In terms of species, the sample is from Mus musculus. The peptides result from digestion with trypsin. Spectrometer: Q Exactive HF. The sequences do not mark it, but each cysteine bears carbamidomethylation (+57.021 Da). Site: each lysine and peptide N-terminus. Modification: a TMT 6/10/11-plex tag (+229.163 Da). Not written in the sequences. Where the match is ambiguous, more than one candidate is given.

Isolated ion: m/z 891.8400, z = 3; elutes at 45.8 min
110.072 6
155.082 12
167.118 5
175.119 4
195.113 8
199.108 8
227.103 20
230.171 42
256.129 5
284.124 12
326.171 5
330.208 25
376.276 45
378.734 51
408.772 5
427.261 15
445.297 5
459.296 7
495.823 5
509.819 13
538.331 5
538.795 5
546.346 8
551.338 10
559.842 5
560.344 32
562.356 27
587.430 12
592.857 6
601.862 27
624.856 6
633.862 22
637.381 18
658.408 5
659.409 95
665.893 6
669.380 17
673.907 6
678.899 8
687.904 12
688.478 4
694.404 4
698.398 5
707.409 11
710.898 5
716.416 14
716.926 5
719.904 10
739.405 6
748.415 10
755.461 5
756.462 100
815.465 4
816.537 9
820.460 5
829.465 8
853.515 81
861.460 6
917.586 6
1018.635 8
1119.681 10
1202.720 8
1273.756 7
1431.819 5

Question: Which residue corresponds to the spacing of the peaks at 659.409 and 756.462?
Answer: The step is 97.053; proline (P) has residue mass 97.053 and matches it.

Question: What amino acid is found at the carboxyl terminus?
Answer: It is lysine (K).

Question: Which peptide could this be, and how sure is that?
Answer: KTQTTTM(+15.99)ATGPEVPPPWK (prob. 99%)

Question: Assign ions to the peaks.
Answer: 756.462 -> y4; 659.409 -> y3; 853.515 -> y5; 378.734 -> y4++; 376.276 -> y1; 230.171 -> intact tag; 560.344 -> b6++; 562.356 -> y2; 330.208 -> y3++; 633.862 -> b7++; 227.103 -> internal-PE; 669.380 -> b8++; 427.261 -> y5++; 509.819 -> b5++; 155.082 -> internal-GP; 587.430 -> b1; 284.124 -> internal-GPE; 719.904 -> b9++; 748.415 -> b10++; 1119.681 -> b6; 551.338 -> b6-H2O++; 816.537 -> b3; 1018.635 -> b5; 195.113 -> internal-PP; 199.108 -> internal-PE-CO; 1202.720 -> b7-CH4SO; 1273.756 -> b8-CH4SO; 459.296 -> b4++; 917.586 -> b4; 861.460 -> b12++; 624.856 -> b7-H2O++; 739.405 -> b10-H2O++; 167.118 -> internal-PP-CO; 326.171 -> internal-PEV; 1431.819 -> b10-CH4SO; 256.129 -> internal-TGP; 408.772 -> b3++; 710.898 -> b9-H2O++; 688.478 -> b2